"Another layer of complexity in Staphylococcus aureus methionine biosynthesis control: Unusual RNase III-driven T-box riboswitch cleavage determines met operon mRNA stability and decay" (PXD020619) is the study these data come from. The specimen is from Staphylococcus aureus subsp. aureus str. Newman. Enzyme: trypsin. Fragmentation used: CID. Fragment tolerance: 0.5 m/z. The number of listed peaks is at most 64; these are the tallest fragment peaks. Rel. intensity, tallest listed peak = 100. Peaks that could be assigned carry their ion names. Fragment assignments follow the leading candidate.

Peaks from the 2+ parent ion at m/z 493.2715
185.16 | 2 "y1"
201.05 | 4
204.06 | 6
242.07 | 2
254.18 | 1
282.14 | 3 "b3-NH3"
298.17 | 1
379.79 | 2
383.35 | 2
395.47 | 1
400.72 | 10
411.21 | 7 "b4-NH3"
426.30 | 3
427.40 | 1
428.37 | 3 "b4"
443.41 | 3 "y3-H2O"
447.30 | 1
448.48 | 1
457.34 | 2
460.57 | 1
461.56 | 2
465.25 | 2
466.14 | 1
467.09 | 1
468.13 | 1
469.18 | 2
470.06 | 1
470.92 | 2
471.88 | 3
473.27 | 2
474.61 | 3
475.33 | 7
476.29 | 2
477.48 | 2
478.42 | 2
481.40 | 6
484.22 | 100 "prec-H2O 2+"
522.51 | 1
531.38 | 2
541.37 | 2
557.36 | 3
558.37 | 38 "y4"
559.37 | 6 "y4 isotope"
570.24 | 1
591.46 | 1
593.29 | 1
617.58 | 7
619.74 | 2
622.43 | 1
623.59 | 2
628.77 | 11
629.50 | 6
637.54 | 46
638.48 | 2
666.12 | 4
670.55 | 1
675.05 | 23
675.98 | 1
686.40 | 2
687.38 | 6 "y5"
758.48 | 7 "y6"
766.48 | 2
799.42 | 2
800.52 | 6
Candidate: QVAEPYIR[Label:13C(6)15N(4)]
Estimated confidence: high, 99%
Mass error: +1.7 ppm; Intensity explained: 46%; Backbone bonds with an ion: 4 of 7; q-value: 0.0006; Protein match: Uridylate kinase (pyrH, A6QGF8); Precursor neutral mass: 984.528 Da